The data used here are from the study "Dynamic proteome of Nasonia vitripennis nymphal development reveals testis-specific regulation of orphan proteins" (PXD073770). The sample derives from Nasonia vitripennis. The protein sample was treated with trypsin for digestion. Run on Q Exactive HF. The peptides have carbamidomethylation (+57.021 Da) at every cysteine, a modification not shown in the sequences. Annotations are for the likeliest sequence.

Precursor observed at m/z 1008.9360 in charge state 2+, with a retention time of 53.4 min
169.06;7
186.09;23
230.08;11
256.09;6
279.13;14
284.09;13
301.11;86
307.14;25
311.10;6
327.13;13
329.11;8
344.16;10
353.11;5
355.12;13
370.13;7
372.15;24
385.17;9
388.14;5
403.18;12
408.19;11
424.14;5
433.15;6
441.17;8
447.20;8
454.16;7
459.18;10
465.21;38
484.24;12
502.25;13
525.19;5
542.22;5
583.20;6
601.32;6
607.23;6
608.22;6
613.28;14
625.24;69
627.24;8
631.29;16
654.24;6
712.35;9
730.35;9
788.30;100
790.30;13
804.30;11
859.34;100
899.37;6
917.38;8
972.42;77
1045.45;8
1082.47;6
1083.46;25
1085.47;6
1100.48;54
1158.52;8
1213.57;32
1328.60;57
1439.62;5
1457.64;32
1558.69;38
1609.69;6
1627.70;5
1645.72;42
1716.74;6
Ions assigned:
y2 +CK 307.14
y3 +T 408.19
y4 +G 465.21
y5 +C 625.24
y6 +Y 788.30
y7 +A 859.34
y8 +L 972.42
y9 +Q 1100.48
y10 +L 1213.57
y11 +D 1328.60
y12 +E 1457.64
y13 +T 1558.69
y14 +S 1645.72
y15 +A 1716.74
b2 +AN 186.09
b3 +D 301.11
b4 +A 372.15
b5 +S 459.18
b8 +TED 804.30
b9 +L 917.38
b11 +QL 1158.52
b15 1609.69
y4-H2O 447.20
y5-H2O 607.23
y5-NH3 608.22
y9-H2O 1082.47
y9-NH3 1083.46
y12-H2O 1439.62
y14-H2O 1627.70
b2-NH3 169.06
b3-NH3 284.09
b4-NH3 355.12
b5-H2O 441.17
b6-H2O 542.22
b9-H2O 899.37
a4 344.16
internal-ND 230.08
internal-NDAS 388.14
internal-STED 433.15
Candidate sequences:
1. ANDASTEDLQLAYCGTCK: 0.99
Chemical formula: C81H129N23O33S2
Monoisotopic mass: 2015.8565 Da
Explained intensity: 82%